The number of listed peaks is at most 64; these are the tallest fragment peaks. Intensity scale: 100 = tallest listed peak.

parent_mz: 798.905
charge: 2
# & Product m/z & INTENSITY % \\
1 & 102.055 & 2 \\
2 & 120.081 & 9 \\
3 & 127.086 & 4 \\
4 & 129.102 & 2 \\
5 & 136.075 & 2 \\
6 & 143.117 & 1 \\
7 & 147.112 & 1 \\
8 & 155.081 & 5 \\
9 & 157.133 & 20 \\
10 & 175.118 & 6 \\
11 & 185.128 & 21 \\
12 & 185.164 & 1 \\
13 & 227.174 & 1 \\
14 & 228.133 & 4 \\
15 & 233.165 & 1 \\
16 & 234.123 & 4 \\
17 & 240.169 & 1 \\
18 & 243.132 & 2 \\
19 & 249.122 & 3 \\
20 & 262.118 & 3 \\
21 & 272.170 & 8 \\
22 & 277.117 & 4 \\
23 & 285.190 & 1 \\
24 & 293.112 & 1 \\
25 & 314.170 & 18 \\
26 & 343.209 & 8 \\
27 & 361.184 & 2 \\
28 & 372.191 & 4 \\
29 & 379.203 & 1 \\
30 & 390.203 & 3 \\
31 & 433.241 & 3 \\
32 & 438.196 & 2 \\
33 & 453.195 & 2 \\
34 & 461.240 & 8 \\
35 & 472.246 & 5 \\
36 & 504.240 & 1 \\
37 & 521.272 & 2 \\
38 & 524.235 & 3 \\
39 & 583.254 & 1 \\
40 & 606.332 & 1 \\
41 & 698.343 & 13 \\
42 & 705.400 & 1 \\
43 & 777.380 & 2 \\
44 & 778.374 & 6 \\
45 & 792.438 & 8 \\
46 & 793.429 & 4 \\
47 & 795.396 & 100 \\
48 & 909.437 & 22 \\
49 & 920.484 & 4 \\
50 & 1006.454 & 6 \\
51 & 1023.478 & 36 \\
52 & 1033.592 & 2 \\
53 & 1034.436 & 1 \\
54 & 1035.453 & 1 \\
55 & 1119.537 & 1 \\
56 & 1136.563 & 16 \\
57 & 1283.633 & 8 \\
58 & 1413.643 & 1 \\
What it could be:
1) AIEFLNNPPEEAPR - 0.99
Formula: C71H109N19O23
Intensity explained: 85%
Protein match: La-related protein 7 (LARP7, Q4G0J3)
Location: 182-195
Taxon: Homo sapiens
Measured neutral mass: 1595.795 Da
Explained peaks: 175.118 y1 | 272.170 y2 | 343.209 y3 | 472.246 y4 | 698.343 y6 | 795.396 y7 | 909.437 y8 | 1023.478 y9 | 1136.563 y10 | 1283.633 y11 | 185.128 b2 | 314.170 b3 | 461.240 b4 | 777.380 y7-H2O | 778.374 y7-NH3 | 1006.454 y9-NH3 | 1119.537 y10-NH3 | 157.133 a2 | 433.241 a4 | 228.133 int. LN | 243.132 int. IE | 249.122 int. EF-CO | 277.117 int. EF | 372.191 int. IEF-H2O | 390.203 int. IEF | 438.196 int. NPPE | 453.195 int. PPEE | 504.240 int. EFLN | 524.235 int. PPEEA | 102.055 imm E | 120.081 imm F

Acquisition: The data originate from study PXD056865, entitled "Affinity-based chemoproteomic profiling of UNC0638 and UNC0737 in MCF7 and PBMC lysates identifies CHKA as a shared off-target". Material from Homo sapiens was analysed. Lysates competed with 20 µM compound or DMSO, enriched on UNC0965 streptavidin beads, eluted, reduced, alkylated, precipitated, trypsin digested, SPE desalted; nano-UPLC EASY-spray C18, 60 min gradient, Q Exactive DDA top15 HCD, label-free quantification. Recorded for this sample: strain: peripheral blood mononuclear cells; material: whole cell lysate; extract: affinity pull-down on immobilised UNC0965 (biotinylated UNC0638). The proteins had been digested by trypsin. Instrument | Q Exactive. Note that fragments of known charge are reported as if singly charged.